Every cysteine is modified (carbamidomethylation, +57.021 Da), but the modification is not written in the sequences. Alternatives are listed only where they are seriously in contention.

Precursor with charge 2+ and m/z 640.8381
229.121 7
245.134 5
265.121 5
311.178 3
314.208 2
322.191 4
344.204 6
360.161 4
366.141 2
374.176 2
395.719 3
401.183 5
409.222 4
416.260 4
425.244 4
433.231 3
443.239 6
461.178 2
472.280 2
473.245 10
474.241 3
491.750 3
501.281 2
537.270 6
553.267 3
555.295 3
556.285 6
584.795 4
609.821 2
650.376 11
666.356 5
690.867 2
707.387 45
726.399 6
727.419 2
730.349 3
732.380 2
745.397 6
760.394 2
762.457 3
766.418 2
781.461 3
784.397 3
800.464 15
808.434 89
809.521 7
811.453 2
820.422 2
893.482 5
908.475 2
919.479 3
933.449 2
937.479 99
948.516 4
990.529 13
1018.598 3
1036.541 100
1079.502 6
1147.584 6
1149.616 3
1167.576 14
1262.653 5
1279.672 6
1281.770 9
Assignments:
322.191 y2 +FR
409.222 y3 +S
537.270 y4 +Q
707.387 y6 +GL
808.434 y7 +T
937.479 y8 +E
1036.541 y9 +V
1167.576 y10 +M
245.134 b2 +LM
344.204 b3 +V
473.245 b4 +E
395.719 y7-H2O^2
919.479 y8-H2O
556.285 b5-H2O
726.399 b7-H2O
229.121 internal VE
360.161 internal MVE
Best candidate: LMVETGLQSFR, probability 0.99
Modifications: none
Molecular formula: C56H93N15O17S
Theoretical neutral mass: 1279.6595 Da
Share of listed intensity explained: 68%
Cleavages seen: 8 of 10
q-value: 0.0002
Neutral mass: 1279.662 Da

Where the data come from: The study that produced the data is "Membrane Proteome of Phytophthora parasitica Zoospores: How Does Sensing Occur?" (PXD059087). Sample: Phytophthora nicotianae. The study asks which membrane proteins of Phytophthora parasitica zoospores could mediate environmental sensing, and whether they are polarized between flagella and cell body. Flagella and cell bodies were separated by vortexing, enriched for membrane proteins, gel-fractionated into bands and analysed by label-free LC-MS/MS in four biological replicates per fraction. Experimental condition: material: zoospore flagella membrane fraction; time: zoospore stage; medium: V8 liquid medium, then 2% water agar for 7 days, zoospores released in water; extract: membrane-enriched (Mem-PER), SDS-PAGE gel band in-gel tryptic digest. The sample was digested using trypsin. Spectrometer: timsTOF Pro.